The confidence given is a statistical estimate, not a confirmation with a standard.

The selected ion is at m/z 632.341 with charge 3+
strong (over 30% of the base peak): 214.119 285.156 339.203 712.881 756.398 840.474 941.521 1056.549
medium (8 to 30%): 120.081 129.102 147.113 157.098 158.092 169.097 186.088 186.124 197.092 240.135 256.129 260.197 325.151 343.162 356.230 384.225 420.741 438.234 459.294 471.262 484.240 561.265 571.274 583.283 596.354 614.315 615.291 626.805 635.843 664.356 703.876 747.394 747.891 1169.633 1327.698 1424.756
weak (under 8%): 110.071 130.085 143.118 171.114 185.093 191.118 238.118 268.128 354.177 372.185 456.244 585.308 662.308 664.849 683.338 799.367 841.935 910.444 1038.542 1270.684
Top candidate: VNAVSPGTIDTPFHAQIK, probability 99%
Mods: none | Theoretical neutral mass: 1893.9949 Da | Explained intensity: 80% | Bonds covered: 14 of 17 | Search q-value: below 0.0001 | Organism: Cellulophaga lytica | Residues whose order the peaks leave open: V1-N2, P12-F13, A15-Q16
Peak assignments:
  110.071 imm. H
  120.081 imm. F
  129.102 y1-H2O
  130.085 y1-NH3
  143.118 int(AV-CO)
  147.113 y1
  157.098 int(SP-CO)
  158.092 int(NA-CO)
  171.114 int(AV)
  185.093 int(SP)
  186.088 int(NA)
  186.124 a2
  197.092 b2-NH3
  214.119 b2
  238.118 int(PGT-H2O)
  256.129 int(PGT)
  260.197 y2
  268.128 b3-NH3
  285.156 b3
  343.162 int(SPGT)
  356.230 a4
  384.225 b4
  420.741 y7^2+
  459.294 y4
  484.240 int(PGTID)
  596.354 y5
  635.843 y11^2+
  664.356 y12^2+
  703.876 y13-H2O^2+
  712.881 y13^2+
  747.394 y14-H2O^2+
  747.891 y14-NH3^2+
  756.398 y14^2+
  840.474 y7
  941.521 y8
  1038.542 y9-H2O
  1056.549 y9
  1169.633 y10
  1270.684 y11
  1327.698 y12
  1424.756 y13

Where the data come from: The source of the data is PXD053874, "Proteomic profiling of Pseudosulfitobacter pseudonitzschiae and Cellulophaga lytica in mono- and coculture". Species listed for the study: Cellulophaga lytica and Pseudosulfitobacter pseudonitzschiae. Sample details: material: cells from agar colonies; medium: RMAR agar (1.2% agar). The protease used was trypsin. How were the spectra acquired? On Orbitrap Exploris 480, using HCD.